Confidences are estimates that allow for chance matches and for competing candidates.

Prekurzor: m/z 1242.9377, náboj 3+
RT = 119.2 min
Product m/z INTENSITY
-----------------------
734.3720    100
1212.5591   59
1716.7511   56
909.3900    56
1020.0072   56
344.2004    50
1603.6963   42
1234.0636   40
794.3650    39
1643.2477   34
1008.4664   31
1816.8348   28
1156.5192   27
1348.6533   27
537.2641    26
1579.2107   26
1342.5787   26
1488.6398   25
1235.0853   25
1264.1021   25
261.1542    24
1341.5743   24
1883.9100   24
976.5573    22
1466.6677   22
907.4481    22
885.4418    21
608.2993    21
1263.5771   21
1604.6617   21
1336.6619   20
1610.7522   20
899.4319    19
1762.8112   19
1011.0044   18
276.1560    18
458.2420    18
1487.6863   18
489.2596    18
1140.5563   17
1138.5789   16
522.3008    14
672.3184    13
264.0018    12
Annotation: 276.1560 is y2; 734.3720 is y6; 1883.9100 is y16; 1348.6533 is y25++; 344.2004 is b3; 885.4418 is b9-H2O
Suggested sequence: IMVVGAGQM(+15.99)GAGIAQTAAEAGFNVMMNDLKPDFVEK
Confidence: 55%
Alternative assignments: none of these (45%)

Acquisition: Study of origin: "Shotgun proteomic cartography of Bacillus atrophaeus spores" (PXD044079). The sample was obtained from Bacillus atrophaeus ATCC 9372. Recorded for this sample: strain: ATCC 9372; material: spores; extract: SDS-PAGE single band, trypsin digest. Proteolysis was carried out with trypsin. For these measurements the instrument was Q Exactive HF.